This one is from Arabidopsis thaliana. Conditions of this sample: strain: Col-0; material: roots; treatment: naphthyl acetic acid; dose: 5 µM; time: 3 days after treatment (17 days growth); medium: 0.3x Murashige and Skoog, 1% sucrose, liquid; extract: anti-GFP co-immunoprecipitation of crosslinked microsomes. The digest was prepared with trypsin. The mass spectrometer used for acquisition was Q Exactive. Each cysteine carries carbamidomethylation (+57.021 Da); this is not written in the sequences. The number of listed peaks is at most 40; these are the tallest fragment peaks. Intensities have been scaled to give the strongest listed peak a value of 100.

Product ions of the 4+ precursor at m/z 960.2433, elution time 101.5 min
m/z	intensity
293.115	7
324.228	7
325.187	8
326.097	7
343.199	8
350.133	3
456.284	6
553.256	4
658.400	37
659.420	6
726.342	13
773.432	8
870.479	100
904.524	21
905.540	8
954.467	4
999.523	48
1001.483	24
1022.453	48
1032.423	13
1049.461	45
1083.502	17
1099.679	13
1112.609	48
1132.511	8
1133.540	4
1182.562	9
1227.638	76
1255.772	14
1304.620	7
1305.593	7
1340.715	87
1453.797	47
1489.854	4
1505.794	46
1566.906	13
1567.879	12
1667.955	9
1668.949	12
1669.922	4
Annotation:
658.40 y5
773.43 y6 +D
870.48 y7 +P
999.52 y8 +E
1112.61 y9 +I
1227.64 y10 +D
1340.72 y11 +I
1453.80 y12 +I
1566.91 y13 +L
1667.96 y14 +T
1001.48 b9
1132.51 b10 +M
1304.62 b12 +TA
293.12 internal YE
325.19 internal LQT-18
343.20 internal LQT
350.13 internal GYE
456.28 internal ILQT
1668.95 y14+i
Candidate: SVEEELDKAMTAYGYEILQTLIIDIEPDQQVKR [0.90]
PTMs: none
Chemical formula: C169H273N41O58S
Theoretical neutral mass: 3836.9394 Da
Bonds covered: 13 of 32
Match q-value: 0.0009
Protein's organism: Arabidopsis thaliana
Measured neutral mass: 3836.944 Da
Order not shown by the fragments: S1-A9, T11-A12, Y13-Q19, Q29-R33